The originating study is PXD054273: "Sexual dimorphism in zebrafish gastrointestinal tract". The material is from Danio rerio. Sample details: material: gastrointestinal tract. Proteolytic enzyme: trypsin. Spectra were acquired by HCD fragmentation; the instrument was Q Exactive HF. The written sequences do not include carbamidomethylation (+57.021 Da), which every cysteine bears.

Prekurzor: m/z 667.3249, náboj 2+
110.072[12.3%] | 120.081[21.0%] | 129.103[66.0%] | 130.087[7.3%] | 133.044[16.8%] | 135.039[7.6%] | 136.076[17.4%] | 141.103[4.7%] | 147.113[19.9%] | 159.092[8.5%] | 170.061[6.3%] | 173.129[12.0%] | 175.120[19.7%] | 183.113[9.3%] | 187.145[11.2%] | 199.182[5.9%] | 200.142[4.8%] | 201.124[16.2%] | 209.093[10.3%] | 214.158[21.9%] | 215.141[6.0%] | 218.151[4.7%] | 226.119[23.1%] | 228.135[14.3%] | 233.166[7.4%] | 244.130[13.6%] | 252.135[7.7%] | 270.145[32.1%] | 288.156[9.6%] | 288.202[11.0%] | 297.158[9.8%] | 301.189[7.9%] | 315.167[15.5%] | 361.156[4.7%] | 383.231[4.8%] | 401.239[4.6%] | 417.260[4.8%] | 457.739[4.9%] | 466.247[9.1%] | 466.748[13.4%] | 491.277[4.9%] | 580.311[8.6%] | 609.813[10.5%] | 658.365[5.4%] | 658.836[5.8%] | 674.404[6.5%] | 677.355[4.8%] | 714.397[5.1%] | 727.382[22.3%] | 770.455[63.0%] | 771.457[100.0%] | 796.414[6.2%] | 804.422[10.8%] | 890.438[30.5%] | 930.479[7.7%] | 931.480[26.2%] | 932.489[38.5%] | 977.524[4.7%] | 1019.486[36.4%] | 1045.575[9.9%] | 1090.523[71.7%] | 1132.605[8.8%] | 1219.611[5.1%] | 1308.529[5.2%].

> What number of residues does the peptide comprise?
A total of 10 residues.

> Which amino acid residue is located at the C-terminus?
That is arginine (R).

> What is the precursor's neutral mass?
1332.635 Da. Working: subtract the proton mass 1.00728 from the m/z, then multiply by 2.

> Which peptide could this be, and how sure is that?
1) DKAEYFYELR (0.99)

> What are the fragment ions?
immonium F = 120.081, immonium Y = 136.076, y1 = 175.120, b2-18 = 226.119, b2 = 244.130, y2 = 288.202, b3-18 = 297.158, b3 = 315.167, y4 = 580.311, y9^2+ = 609.813, y5 = 727.382, y6 = 890.438, y7 = 1019.486, y8 = 1090.523
Another precursor seems to contribute: LSSLCPSAVLQR (2+), giving b2 = 201.124, b3 = 288.156, b4 = 401.239, y7 = 770.455, y8 = 930.479